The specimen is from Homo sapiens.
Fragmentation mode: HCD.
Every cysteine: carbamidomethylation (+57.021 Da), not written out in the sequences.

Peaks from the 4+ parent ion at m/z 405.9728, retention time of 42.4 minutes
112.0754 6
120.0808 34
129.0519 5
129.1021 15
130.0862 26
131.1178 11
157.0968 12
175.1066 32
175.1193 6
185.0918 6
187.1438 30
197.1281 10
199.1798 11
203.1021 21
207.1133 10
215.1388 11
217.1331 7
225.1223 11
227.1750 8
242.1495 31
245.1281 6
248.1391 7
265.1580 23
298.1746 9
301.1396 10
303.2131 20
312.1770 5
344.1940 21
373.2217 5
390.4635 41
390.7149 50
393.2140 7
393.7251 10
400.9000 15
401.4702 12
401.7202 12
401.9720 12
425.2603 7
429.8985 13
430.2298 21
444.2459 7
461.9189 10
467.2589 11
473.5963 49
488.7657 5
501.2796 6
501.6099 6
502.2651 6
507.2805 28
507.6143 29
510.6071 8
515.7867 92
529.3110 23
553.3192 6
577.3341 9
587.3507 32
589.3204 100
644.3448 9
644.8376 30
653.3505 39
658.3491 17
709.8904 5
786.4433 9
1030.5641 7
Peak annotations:
m/z 175.1193: y(1)
m/z 303.2131: y(2)
m/z 529.3110: y(4)
m/z 265.1580: y(4)(2+)
m/z 658.3491: y(5)
m/z 786.4433: y(6)
m/z 393.7251: y(6)(2+)
m/z 467.2589: y(7)(2+)
m/z 1030.5641: y(8)
m/z 515.7867: y(8)(2+)
m/z 344.1940: y(8)(3+)
m/z 589.3204: y(9)(2+)
m/z 393.2140: y(9)(3+)
m/z 653.3505: y(10)(2+)
m/z 709.8904: y(11)(2+)
m/z 473.5963: y(11)(3+)
m/z 507.2805: y(12)(3+)
m/z 203.1021: b(2)
m/z 444.2459: b(4)
m/z 644.3448: y(10)-18(2+)
m/z 644.8376: y(10)-17(2+)
m/z 185.0918: b(2)-18
m/z 298.1746: b(3)-18
m/z 175.1066: a(2)
m/z 401.4702: p-18(4+)
m/z 401.7202: p-17(4+)
m/z 187.1438: internal TL-28
m/z 197.1281: internal TL-18
m/z 215.1388: internal TL
m/z 217.1331: internal FP-28
m/z 242.1495: internal LQ
m/z 245.1281: internal FP
m/z 373.2217: internal PFK
m/z 502.2651: internal PFKE
m/z 120.0808: imm F
m/z 401.9720: p-17(4+) isotope
m/z 507.6143: y(12)(3+) isotope
Proposed peptide: TTLQFPFKEPEKR
Conf.: confident, 99%
Alternative assignments: none close
Elemental formula: C75H117N19O21 | Explained intensity: 68% | Protein match: Proto-oncogene vav (VAV1, P15498) | Residues: 759-771 | Measured neutral mass: 1619.862 Da